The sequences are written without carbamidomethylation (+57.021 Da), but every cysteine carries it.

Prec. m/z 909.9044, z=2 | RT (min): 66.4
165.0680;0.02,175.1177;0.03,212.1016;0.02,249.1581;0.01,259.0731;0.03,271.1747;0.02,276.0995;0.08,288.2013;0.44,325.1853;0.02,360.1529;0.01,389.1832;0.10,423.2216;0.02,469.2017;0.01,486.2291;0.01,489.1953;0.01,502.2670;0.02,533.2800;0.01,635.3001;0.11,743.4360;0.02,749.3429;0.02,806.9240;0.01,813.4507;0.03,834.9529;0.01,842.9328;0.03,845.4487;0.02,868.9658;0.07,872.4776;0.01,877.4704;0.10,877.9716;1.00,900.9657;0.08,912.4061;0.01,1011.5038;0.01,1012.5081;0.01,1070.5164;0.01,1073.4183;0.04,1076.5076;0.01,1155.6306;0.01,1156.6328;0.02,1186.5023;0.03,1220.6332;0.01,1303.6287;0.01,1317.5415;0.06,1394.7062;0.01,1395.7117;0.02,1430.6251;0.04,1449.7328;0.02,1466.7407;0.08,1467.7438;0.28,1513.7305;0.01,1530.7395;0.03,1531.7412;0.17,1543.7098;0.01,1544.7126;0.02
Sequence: M[Oxidation]QLIMLCYN[Deamidated]PDFEK (30%)
Precursor neutral mass: 1817.794 Da
Assigned peaks:
b2-CH4SO+: 212.1016
b2-NH3+: 259.0731
b2+: 276.0995
b3-CH4SO+: 325.1853
b3+: 389.1832
y3+: 423.2216
b4+: 502.2670
y5+: 635.3001
y8+: 1073.4183
y9+: 1186.5023
y10+: 1317.5415
y11+: 1430.6251
y12+: 1543.7098
y12+ isotope: 1544.7126

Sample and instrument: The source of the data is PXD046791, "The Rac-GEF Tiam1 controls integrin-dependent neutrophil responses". Material from Mus musculus was analysed. Sample details: material: neutrophils; treatment: fMLP; bait GST-Rac1-G15A; extract: GST-Rac1-G15A pull-down, high-pH reversed-phase fractions. The peptides result from digestion with trypsin. Tandem mass spectra were obtained on Orbitrap Fusion Lumos by means of HCD fragmentation.